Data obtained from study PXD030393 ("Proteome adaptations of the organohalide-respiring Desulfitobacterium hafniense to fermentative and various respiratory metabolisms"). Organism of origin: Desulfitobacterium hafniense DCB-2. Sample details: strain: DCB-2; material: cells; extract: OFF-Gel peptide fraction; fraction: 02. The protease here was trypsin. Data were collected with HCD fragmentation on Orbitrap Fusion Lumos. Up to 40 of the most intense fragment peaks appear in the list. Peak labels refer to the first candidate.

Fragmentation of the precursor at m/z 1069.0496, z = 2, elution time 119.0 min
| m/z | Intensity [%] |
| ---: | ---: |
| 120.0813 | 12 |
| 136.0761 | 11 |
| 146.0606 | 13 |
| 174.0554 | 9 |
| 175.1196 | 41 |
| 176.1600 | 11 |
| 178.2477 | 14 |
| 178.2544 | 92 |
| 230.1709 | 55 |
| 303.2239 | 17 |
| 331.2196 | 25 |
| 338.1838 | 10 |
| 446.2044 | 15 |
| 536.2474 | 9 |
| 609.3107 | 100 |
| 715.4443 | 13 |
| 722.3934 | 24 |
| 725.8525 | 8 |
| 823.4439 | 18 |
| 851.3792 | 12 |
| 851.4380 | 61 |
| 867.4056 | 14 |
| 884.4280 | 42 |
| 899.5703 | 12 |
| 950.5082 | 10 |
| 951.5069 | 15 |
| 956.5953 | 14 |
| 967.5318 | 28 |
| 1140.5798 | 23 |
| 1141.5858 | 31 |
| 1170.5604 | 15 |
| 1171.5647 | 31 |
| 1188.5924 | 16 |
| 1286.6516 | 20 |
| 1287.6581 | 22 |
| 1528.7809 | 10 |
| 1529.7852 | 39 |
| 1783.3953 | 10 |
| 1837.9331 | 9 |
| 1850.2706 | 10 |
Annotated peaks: 609.3107 = b3 | 851.4380 = b5 | 230.1709 = intact tag | 884.4280 = y7 | 175.1196 = y1 | 1141.5858 = b7 iso1 | 331.2196 = b1 | 722.3934 = b4 | 1140.5798 = b7 | 1287.6581 = y10 iso1 | 1286.6516 = y10 | 823.4439 = a5 | 303.2239 = a1 | 446.2044 = internal-PSFN | 1170.5604 = y9-NH3 | 867.4056 = y7-NH3 | 120.0813 = immonium F | 136.0761 = immonium Y | 1528.7809 = y12 | 950.5082 = b6 | 338.1838 = y2 | 536.2474 = y4-NH3
Plausible peptides:
1. (tmt)-TYDLEVW(kyn)LPSFNTYR - 90%
PTMs: a TMT 6/10/11-plex tag on the N-terminus and oxidation to kynurenine on W7; Formula: C97[13C]4H146N21[15N]O29; Monoisotopic mass: 2136.0731 Da; Precursor error: +5.4 ppm; Bond coverage: 9 of 14; Source protein: Serine--tRNA ligase (serS, B8FXX3); Order not shown by the fragments: Y2-D3, P9-T13